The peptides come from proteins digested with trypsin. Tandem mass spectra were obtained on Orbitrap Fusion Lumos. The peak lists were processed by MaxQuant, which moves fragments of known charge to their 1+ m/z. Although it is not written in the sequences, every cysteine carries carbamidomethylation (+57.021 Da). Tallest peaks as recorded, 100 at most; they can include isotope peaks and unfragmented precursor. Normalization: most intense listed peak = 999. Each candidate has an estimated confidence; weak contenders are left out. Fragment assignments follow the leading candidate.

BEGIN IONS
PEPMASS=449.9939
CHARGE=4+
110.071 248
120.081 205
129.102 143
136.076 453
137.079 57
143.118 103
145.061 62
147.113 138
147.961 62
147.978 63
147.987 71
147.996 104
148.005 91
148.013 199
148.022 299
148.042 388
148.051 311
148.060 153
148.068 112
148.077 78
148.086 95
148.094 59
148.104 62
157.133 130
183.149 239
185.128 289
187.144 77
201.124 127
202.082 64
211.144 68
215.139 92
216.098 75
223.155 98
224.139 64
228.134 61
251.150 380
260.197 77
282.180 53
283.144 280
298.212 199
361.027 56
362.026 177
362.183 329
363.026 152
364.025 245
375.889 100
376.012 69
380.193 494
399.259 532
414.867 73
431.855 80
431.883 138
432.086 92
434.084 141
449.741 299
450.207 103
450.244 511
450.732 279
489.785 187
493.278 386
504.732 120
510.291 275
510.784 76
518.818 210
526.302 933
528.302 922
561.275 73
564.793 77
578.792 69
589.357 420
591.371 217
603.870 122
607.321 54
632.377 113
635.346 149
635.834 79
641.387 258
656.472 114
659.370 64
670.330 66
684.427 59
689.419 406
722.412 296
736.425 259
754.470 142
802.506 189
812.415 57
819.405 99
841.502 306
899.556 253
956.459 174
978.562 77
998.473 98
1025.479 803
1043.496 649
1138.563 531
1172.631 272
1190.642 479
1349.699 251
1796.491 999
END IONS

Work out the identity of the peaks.
528.302 is y4 | 1025.479 is b9-H2O | 1043.496 is b9 | 399.259 is y3 | 1138.563 is b10-H2O | 380.193 is b3 | 1190.642 is y10 | 493.278 is b4 | 251.150 is b2 | 362.183 is b3-H2O | 841.502 is y7 | 185.128 is y1 | 510.291 is y4-H2O | 1172.631 is y10-H2O | 641.387 is y5 | 110.071 is imm(H) | 298.212 is y2 | 489.785 is y8++ | 956.459 is b8 | 754.470 is y6 | 201.124 is int(SI) | 819.405 is b7 | 223.155 is a2 | 215.139 is int(TL) | 187.144 is int(TL-CO) | 978.562 is y8 | 578.792 is b10++ | 228.134 is int(IN) | 607.321 is b5

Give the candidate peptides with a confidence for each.
1. HLEINPDHSIIETLR(+10.01), 0.99

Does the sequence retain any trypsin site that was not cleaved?
No missed cleavages.

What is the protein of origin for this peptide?
Heat shock protein HSP 90-alpha (HSP90AA1, P07900), residues 633 to 647.

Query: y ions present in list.
y1, y2, y3, y4, y5, y6, y7, y8 and y10.

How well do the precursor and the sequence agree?
By calculation the m/z is 449.9937, which means an error of +0.5 ppm.